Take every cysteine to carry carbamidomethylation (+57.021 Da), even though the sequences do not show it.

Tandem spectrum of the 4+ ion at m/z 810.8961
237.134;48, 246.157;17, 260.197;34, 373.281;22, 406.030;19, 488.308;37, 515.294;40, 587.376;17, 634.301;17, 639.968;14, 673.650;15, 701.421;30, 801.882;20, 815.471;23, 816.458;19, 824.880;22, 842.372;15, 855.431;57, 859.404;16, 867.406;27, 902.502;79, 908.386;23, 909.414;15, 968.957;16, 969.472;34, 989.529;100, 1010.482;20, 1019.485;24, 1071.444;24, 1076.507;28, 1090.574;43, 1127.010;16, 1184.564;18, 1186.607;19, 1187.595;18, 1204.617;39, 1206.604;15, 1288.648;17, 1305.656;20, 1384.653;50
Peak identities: 989.529 y9 | 902.502 y8 | 855.431 b8 | 1090.574 y10 | 515.294 b5 | 1204.617 y11 | 488.308 y4 | 260.197 y2 | 969.472 b9 | 701.421 y6 | 867.406 b16(2+) | 373.281 y3 | 1305.656 y12 | 1010.482 b19-NH3(2+) | 801.882 b15-NH3(2+) | 1186.607 y11-H2O | 1184.564 y22-H2O(2+) | 1187.595 y11-NH3 | 1288.648 y12-NH3 | 587.376 y5
Candidates:
1. VATSRPQDNKSFSSNNTTTNTSSNNVDILK, confident, 99%
Modified residues: none
Theoretical neutral mass: 3239.5654 Da
Error: -3.1 ppm
Explained intensity: 61%
Bonds covered: 14 of 29
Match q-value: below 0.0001
Protein: Cell cycle protein GpsB (gpsB, Q99U42)
Protein positions: 73-102
Organism: Staphylococcus aureus
Neutral mass: 3239.555 Da
Order not shown by the fragments: V1-R5, P6-D8, K10-N16, S23-N24, L29-K30

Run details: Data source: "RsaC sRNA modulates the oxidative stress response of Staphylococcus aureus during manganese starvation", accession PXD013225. This sample is of Staphylococcus aureus origin. Sample details: material: cytoplasmic proteins; method: label-free nanoLC-MS/MS. Proteins were subjected to digestion with trypsin.